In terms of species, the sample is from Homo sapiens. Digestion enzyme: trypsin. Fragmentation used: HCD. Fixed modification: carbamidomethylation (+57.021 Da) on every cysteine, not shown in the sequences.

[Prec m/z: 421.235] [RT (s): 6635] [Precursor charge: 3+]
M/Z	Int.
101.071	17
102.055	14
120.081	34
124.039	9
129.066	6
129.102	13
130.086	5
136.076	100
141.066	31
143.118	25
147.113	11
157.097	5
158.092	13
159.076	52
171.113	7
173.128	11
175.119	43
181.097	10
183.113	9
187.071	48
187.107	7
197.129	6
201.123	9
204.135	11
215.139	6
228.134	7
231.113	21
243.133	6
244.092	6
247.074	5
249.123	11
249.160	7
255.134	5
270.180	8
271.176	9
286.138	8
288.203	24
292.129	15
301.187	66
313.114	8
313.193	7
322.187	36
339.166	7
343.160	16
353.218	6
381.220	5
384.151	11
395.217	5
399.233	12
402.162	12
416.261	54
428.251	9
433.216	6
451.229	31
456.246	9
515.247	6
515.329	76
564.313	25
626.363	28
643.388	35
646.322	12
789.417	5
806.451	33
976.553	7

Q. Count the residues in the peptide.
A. It has 11 residues.

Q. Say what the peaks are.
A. 101.071 (immonium Q), 102.055 (immonium E), 129.102 (VG-CO internal), 136.076 (immonium Y), 143.118 (GI-CO internal), 157.097 (VG internal), 158.092 (y1-NH3), 159.076 (a2), 171.113 (GI internal), 175.119 (y1), 187.071 (b2), 228.134 (QV internal), 270.180 (VGI internal), 271.176 (y2-NH3), 286.138 (b3), 288.203 (y2), 292.129 (YQ internal), 343.160 (b4), 395.217 (y6-NH3++), 399.233 (y3-NH3), 416.261 (y3), 428.251 (a5), 456.246 (b5), 515.329 (y4), 626.363 (y5-NH3), 643.388 (y5), 789.417 (y6-NH3), 806.451 (y6), 976.553 (y8)

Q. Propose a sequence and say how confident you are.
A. {"GEVGIYQVQLR": "99%"}

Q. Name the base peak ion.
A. m/z 136.076 is assigned as immonium Y, that is, the immonium ion of tyrosine.

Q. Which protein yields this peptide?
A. Integrin beta-4 (ITGB4, P16144), residues 403 to 413.

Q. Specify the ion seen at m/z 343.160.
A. The ion at m/z 343.160 is b4, corresponding to the first 4 residues (GEVG), charge 1+.

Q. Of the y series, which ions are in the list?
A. y1, y2, y3, y4, y5, y6 and y8.